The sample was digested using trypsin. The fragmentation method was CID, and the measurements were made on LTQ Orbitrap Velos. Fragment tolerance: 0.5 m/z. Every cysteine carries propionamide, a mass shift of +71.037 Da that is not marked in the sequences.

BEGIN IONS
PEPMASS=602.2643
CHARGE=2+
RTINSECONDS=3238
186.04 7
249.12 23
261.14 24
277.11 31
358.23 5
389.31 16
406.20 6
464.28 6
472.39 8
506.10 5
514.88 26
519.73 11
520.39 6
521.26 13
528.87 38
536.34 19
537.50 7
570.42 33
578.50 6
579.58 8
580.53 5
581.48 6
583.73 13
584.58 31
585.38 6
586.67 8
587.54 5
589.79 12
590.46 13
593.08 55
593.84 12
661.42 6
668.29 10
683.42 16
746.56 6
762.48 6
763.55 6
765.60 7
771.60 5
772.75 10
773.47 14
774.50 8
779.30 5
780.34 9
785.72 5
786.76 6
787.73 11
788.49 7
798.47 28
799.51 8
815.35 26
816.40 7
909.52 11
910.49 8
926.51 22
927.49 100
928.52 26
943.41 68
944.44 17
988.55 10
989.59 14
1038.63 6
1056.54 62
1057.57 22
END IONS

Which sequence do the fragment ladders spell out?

Charge 2+ and m/z 602.2643 put the neutral mass of the precursor at 1202.514 Da.

y ladder (C-terminus first), start = water + proton (19.018):
y2 261.14: +242.12 = possibly E + L/I, or K/Q + N (order not shown)
y3 389.31: +128.17 = K/Q
y4 536.34: +147.03 = F
y5 683.42: +147.08 = perhaps F, or M(+15.99)
y6 798.47: +115.05 = D
y7 927.49: +129.02 = E
y8 1056.54: +129.05 = E
From the last y ion to the intact peptide (MH+): 146.98 = F

b-ion series, N-terminus onward, starting at 1.007 (a proton):
b2 277.11: +276.10 = possibly E + F, or E + M(+15.99), or L/I + Y (order not shown)
b3 406.20: +129.09 = E
b4 521.26: +115.06 = D
b5 668.29: +147.03 = perhaps F, or M(+15.99)
b6 815.35: +147.06 = F
b7 943.41: +128.06 = K/Q
Gap from the last b ion to MH+ - H2O: 242.10 = possibly E + L/I, or K/Q + N (order not shown)

These steps get as far as FEED(147.03 Da)F(K/Q)(242.12 Da), leaving the gaps open.

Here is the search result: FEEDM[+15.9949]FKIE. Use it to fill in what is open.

M[+15.9949] weighs 147.035, for the gap of 147.03.
IE weighs 242.127, for the gap of 242.12.
The whole peptide comes to 1202.517 Da, against 1202.514 measured.

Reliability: confident
Annotated peaks: 261.14 y2+, 389.31 y3+, 536.34 y4+, 683.42 y5+, 798.47 y6+, 927.49 y7+, 464.28 y7++, 1056.54 y8+, 277.11 b2+, 406.20 b3+, 521.26 b4+, 668.29 b5+, 815.35 b6+, 943.41 b7+, 780.34 y6-H2O+, 909.52 y7-H2O+, 926.51 b7-NH3+, 249.12 a2+, 528.87 y8++ or b8++, 593.08 prec-H2O++, 537.50 y4+ isotope, 799.51 y6+ isotope, 816.40 b6+ isotope, 928.52 y7+ isotope, 944.44 b7+ isotope, 1057.57 y8+ isotope